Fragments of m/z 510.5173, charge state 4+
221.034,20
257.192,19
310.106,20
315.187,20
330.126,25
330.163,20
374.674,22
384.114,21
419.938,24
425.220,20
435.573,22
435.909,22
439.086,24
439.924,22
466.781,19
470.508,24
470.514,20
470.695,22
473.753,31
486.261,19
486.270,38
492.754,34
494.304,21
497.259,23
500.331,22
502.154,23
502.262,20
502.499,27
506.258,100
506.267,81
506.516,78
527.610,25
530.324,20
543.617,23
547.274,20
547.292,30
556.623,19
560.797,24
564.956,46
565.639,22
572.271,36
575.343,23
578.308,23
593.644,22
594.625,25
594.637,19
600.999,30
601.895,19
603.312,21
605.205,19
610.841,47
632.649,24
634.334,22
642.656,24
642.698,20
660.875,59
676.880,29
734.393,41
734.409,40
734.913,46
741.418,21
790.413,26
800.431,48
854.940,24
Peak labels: 330.163 y3; 486.270 y4; 800.431 y7; 660.875 y11^2; 734.409 y12^2; 572.271 b5; 790.413 y13-NH3^2; 854.940 y14-NH3^2; 425.220 b4-H2O; 506.267 precursor-NH3^4; 506.516 precursor-NH3^4 isotope; 734.913 y12^2 isotope
Likeliest peptide: KNAEEFTKKYGEKRPVD 90%
Modified residues: none | Precursor mass error: -4.0 ppm | Matched intensity: 28% | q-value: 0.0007 | Residues whose order the peaks leave open: K1-E5, T7-Y10, G11-K13, P15-D17

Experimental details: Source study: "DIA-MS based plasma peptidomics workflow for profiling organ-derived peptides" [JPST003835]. Sampled organism(s): Mus musculus. Recorded for this sample: material: kidney; extract: endogenous peptide extract. The analysis was done without digesting the sample with a protease. These spectra were measured on timsTOF HT.